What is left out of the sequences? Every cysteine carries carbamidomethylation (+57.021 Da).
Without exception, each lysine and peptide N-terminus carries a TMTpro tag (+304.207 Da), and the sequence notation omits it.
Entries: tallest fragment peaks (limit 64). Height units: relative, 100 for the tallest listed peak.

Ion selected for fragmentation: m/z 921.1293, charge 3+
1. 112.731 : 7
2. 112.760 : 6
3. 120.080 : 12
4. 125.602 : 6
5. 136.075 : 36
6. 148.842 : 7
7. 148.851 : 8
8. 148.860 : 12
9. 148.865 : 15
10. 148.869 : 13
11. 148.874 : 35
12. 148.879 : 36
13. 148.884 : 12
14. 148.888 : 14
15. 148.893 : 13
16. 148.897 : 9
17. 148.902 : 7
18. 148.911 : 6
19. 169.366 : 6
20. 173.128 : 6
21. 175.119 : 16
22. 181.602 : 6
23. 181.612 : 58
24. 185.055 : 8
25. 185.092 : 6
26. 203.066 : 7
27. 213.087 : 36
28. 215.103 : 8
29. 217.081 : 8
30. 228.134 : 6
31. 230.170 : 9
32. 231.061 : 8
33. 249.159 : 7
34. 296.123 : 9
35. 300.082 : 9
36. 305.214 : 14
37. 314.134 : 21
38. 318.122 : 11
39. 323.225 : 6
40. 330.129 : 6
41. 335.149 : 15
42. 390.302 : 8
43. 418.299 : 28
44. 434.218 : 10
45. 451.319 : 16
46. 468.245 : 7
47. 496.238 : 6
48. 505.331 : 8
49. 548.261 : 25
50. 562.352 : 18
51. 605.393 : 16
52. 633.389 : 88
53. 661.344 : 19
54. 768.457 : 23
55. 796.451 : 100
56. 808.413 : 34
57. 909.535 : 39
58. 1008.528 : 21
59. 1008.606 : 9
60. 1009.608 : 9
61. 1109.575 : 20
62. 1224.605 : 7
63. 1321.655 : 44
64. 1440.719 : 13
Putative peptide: LSGAYLVDDSDPDTSLFINVCR 0.99
PTMs: only the fixed ones; Calculated monoisotopic mass: 2760.3601 Da; Bonds covered: 17 of 21; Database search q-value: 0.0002; Organism: Homo sapiens; Stretches of unproven order: D8-D11, S15-L16
Assignments: imm. F at 120.080; imm. Y at 136.075; y1 at 175.119; int DS-H2O at 185.055; int DP-CO at 185.092; int DS at 203.066; int DP at 213.087; int VD at 215.103; int DT at 217.081; int IN at 228.134; int DD at 231.061; int PDT-H2O at 296.123; tag ion at 305.214; int PDT at 314.134; y2-NH3 at 318.122; int VDD at 330.129; y2 at 335.149; a1 at 390.302; b1 at 418.299; y3 at 434.218; b2 at 505.331; y4 at 548.261; b3 at 562.352; a4 at 605.393; b4 at 633.389; y5 at 661.344; a5 at 768.457; b5 at 796.451; y6 at 808.413; b6 at 909.535; y8 at 1008.528; b7 at 1008.606; b7 13C at 1009.608; y9 at 1109.575; y10 at 1224.605; y11 at 1321.655; b11 at 1440.719

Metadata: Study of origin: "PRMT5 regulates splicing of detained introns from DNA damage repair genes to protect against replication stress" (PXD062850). The analysed material came from Homo sapiens. Experimental condition: material: Merkel cell carcinoma cells. For digestion, trypsin was used. These are HCD spectra acquired on Orbitrap Eclipse.